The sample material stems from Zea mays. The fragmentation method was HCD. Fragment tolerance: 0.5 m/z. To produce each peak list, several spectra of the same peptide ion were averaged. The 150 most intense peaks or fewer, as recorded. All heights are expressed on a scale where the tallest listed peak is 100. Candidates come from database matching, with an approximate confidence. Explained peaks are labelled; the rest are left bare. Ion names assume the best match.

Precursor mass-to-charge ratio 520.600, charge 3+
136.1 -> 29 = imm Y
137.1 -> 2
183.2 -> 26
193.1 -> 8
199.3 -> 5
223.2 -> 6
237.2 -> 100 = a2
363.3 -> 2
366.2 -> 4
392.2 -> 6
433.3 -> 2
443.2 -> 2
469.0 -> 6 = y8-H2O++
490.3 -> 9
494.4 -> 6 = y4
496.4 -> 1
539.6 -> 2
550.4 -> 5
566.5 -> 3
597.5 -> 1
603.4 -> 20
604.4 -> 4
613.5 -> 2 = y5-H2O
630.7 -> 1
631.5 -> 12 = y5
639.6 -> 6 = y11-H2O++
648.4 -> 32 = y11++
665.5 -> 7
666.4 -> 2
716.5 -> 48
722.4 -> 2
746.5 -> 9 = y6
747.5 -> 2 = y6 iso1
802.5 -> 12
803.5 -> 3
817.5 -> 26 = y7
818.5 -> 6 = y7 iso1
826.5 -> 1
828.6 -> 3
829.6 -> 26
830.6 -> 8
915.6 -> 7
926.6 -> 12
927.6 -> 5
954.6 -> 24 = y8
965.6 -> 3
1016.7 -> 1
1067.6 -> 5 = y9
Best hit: TYDLLHADHLFSK (very strong)
PTMs: none
Share of listed intensity explained: 52%
Residues whose order the peaks leave open: T1-Y2, D3-L4, L10-K13